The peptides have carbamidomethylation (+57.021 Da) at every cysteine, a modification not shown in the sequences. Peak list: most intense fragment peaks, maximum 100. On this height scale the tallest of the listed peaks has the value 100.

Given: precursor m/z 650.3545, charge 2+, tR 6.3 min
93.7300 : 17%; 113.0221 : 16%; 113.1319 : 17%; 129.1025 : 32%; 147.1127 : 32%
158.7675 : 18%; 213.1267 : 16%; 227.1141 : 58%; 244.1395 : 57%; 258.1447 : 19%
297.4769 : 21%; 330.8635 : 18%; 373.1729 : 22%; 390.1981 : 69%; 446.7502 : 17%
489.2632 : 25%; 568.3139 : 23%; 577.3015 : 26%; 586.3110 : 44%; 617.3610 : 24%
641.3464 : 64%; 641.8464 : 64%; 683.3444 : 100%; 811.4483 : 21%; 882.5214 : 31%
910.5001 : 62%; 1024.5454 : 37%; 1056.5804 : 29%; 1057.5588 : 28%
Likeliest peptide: SRPLNDKVNEK
ID confidence: 0.99
Modified residues: none; Theoretical neutral mass: 1298.6943 Da; Bonds covered: 7 of 10; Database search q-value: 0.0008
Ion assignments: 129.1025: y1-H2O | 147.1127: y1 | 227.1141: b2-NH3 | 244.1395: b2 | 258.1447: y2-H2O | 373.1729: y3-NH3 | 390.1981: y3 | 446.7502: b8-H2O(2+) | 489.2632: y4 | 568.3139: b5 | 577.3015: b10(2+) | 617.3610: y5 | 641.3464: p-H2O(2+) | 641.8464: p-NH3(2+) | 683.3444: b6 | 811.4483: b7 | 910.5001: b8 | 1024.5454: b9 | 1056.5804: y9

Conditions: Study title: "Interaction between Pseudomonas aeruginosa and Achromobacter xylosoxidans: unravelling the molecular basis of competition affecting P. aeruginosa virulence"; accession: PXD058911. Organisms in this study: Pseudomonas aeruginosa and Achromobacter xylosoxidans. Digest: trypsin. MS/MS acquired on Q Exactive HF.